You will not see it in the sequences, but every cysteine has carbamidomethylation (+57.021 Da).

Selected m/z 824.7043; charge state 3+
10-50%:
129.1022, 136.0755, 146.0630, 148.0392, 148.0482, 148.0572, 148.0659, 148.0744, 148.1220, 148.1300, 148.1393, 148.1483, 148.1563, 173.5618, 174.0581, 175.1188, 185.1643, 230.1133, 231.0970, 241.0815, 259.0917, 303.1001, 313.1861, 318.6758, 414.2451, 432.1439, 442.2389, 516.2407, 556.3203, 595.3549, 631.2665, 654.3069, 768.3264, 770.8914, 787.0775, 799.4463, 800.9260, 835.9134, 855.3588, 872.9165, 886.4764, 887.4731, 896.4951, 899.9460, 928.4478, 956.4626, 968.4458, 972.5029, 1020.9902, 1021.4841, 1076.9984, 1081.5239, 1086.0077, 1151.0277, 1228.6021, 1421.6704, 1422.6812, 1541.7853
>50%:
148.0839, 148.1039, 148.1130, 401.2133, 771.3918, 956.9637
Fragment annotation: 401.2133: y3+; 174.0581: b1+; 303.1001: b2+; 956.4626: y18++; 1021.4841: y19++ isotope; 855.3588: y7+; 968.4458: y8+; 432.1439: b3+; 770.8914: y13++; 175.1188: y1+; 146.0630: a1+; 516.2407: y4+; 1076.9984: y20-NH3++; 313.1861: internal-PSK; 1020.9902: y19++; 768.3264: y6+; 631.2665: y5+; 1228.6021: y10+; 1081.5239: y9+
Leading candidate: [Acetyl]-MEEEGGGAEPSKFLLSHDDPER, 0.99
Monoisotopic mass: 2471.0911 Da
Mass error: -0.0 ppm
Share of listed intensity explained: 32%
Bond coverage: 14 of 21
Neutral mass: 2471.091 Da
Order taken from the database: G5-E9, P10-K12, P20-E21

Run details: Digest: trypsin. For these measurements the instrument was Orbitrap Fusion.